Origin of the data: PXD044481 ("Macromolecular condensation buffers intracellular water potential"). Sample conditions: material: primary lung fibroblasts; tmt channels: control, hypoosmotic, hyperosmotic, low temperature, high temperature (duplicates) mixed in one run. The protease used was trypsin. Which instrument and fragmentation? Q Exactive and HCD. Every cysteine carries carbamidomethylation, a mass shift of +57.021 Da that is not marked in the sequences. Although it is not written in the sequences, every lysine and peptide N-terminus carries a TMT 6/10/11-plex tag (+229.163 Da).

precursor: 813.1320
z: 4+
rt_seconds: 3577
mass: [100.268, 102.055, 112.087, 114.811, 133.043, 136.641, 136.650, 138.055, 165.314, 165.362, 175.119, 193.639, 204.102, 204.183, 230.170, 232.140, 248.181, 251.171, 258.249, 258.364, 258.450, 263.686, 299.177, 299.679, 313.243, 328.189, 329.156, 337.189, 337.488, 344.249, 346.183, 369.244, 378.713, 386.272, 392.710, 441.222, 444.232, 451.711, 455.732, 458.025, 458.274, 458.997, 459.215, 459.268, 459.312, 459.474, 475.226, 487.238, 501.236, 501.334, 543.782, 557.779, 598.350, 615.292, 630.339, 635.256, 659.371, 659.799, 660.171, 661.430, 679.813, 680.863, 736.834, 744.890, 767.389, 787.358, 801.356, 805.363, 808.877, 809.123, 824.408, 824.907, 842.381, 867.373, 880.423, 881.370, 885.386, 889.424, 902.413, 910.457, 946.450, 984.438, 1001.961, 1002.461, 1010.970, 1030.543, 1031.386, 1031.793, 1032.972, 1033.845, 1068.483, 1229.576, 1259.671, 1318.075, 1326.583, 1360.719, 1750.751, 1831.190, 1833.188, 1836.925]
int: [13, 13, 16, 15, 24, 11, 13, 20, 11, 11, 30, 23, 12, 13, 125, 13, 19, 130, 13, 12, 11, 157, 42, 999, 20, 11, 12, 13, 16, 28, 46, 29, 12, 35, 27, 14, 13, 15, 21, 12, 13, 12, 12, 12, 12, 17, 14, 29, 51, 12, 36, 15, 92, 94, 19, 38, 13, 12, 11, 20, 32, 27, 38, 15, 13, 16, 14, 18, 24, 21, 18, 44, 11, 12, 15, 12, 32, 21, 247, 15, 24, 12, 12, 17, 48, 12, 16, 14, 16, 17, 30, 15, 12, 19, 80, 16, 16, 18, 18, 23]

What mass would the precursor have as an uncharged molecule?
That works out to 3248.499 Da: (m/z − 1.00728) × 4.

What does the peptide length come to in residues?
The peptide is 24 residues long.

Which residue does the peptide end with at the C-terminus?
The residue is arginine (R).

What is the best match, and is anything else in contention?
RPDGEGCIDENECQTKPGICENGR
Probability correct: 99%

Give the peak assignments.
102.055 Imm-E | 112.087 Imm-R-NH3 | 133.043 Imm-C(cam) | 175.119 y1 | 193.639 b1++ | 230.170 cleaved tag | 232.140 y2 | 299.679 b3++ | 328.189 b4++ | 329.156 y3-NH3 | 346.183 y3 | 386.272 b1 | 392.710 b5++ | 451.711 y8++ | 459.312 internal TK | 475.226 y4 | 501.236 b7++ | 557.779 b8++ | 598.350 b3 | 615.292 b9++ | 630.339 y9++ | 635.256 y5 | 679.813 b10++ | 680.863 y10++ | 736.834 b11++ | 744.890 y11++ | 767.389 b5-NH3 | 787.358 y7-H2O | 801.356 b12++ | 805.363 y7 | 808.877 precursor-NH3++++ | 809.123 precursor-NH3++++ iso1 | 824.408 b6-NH3 | 824.907 y12++ | 880.423 y13-H2O++ | 881.370 b13++ | 885.386 y8-NH3 | 889.424 y13++ | 902.413 y8 | 946.450 y14++ | 984.438 b7-NH3 | 1001.961 y15-H2O++ | 1002.461 y15-NH3++ | 1010.970 y15++ | 1068.483 y16++ | 1229.576 b9 | 1259.671 y9 | 1318.075 y21-NH3++ | 1326.583 y21++ | 1360.719 y10